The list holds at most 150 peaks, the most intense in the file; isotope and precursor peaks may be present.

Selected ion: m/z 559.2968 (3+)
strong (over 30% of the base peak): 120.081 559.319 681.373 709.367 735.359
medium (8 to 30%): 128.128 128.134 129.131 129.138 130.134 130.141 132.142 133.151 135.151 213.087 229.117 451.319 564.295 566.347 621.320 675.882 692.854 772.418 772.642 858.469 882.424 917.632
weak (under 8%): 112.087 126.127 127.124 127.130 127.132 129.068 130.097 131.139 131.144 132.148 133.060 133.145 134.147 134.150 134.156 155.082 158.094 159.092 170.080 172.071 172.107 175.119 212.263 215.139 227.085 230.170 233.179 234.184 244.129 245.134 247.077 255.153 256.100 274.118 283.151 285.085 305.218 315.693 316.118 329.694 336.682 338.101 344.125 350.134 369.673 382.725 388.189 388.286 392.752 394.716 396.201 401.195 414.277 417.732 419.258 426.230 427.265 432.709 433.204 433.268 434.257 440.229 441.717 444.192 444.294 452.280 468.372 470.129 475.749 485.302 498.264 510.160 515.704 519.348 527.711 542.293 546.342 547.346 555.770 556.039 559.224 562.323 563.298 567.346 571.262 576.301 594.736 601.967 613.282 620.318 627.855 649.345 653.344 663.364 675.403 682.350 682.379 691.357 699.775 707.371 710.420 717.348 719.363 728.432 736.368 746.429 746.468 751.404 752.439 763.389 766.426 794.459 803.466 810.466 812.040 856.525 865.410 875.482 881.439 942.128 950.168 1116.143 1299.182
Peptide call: [TMTpro]-SDGGNFLDDK[TMTpro] (99%)
PTMs: a TMTpro tag on the N-terminus and a TMTpro tag on K10
Molecular formula: C60[13C]14H116N14[15N]4O25
Error: -1.5 ppm
Share of listed intensity explained: 44%
Measured neutral mass: 1674.869 Da
Order not shown by the fragments: S1-G3
Assigned peaks:
F immonium	120.081
y3	681.373
b5	735.359
b4	621.320
y2	566.347
reporter	130.141
reporter	128.134
reporter	129.131
reporter	128.128
b6	882.424
b3	564.295
reporter	129.138
reporter	133.151
y1	451.319
reporter	135.151
reporter	130.134
reporter	132.142
reporter	126.127
reporter	133.145
reporter	131.144
reporter	134.156
reporter	131.139
y4	794.459
y3-H2O	663.364
b5 iso1	736.368
reporter	132.148
reporter	127.124
reporter	134.147
reporter	134.150
reporter	127.130
y2 iso1	567.346
reporter	127.132
y8-H2O++	576.301
y3 iso1	682.379
b5-H2O	717.348

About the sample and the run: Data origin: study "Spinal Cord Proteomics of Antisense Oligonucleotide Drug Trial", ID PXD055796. Sample from Homo sapiens. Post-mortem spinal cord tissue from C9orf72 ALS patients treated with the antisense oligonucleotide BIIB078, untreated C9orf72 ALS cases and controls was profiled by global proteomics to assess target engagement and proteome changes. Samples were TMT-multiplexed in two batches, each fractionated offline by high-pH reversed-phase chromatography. Digestion was done with trypsin. For these measurements the instrument was Orbitrap Astral and fragmentation was done by HCD.